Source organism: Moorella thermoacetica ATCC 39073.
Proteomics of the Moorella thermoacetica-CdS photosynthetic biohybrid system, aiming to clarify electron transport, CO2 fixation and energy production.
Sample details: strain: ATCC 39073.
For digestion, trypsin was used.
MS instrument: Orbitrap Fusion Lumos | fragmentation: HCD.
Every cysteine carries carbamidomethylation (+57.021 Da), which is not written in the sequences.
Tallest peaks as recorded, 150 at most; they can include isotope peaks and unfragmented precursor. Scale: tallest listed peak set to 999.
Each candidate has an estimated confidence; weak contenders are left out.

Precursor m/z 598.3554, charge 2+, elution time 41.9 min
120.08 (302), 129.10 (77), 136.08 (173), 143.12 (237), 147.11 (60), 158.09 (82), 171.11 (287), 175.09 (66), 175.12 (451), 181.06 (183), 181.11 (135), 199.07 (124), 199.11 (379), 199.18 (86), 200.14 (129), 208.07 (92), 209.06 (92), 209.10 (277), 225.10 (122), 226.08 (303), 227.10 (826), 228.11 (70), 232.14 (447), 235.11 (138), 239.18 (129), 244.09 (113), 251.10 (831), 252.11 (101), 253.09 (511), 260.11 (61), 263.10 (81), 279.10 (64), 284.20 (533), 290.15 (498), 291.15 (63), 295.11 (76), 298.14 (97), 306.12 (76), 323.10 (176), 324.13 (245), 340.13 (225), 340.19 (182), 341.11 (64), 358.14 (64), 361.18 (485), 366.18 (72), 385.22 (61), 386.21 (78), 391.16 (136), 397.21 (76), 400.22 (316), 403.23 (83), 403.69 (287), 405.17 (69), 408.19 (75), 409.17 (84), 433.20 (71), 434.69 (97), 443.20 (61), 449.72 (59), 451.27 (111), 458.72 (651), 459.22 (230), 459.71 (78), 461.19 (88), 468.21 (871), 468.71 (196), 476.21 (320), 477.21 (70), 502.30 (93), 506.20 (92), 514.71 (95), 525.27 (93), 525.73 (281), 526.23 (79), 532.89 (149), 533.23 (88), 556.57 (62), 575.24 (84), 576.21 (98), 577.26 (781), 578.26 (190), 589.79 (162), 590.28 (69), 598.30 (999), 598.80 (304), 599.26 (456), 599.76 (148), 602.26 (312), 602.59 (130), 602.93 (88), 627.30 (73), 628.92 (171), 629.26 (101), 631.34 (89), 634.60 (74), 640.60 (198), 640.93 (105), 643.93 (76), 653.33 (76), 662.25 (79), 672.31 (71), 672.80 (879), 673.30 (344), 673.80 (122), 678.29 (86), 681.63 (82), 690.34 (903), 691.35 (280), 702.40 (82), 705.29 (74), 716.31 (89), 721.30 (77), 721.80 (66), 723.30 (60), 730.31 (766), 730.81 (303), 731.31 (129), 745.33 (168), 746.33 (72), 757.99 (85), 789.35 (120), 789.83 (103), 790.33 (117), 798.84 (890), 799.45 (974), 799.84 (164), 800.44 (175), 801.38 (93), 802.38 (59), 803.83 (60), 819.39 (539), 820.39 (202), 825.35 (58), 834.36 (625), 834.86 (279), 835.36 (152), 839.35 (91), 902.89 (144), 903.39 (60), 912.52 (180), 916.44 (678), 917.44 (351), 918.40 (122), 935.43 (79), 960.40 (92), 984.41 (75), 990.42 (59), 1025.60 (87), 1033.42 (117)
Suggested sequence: AVILPAEVQQK (90%)
PTMs: none
Elemental formula: C54H94N14O16
Mass error: -0.8 ppm
Explained intensity: 7%
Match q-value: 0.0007
Annotation: 284.20 b3 | 400.22 y7(2+) | 171.11 b2 | 143.12 a2 | 912.52 y8 | 502.30 y4 | 631.34 y5 | 1025.60 y9 | 403.23 y3 | 386.21 y3-NH3 | 129.10 y1-H2O | 385.22 y3-H2O | 147.11 y1
Apparently also in the isolation window: DYPEITADDR [z=2] - 175.12 y1 | 279.10 b2 | 290.15 y2 | 405.17 y3 | 476.21 y4 | 577.26 y5 | 690.34 y6 | 819.39 y7 | 916.44 y8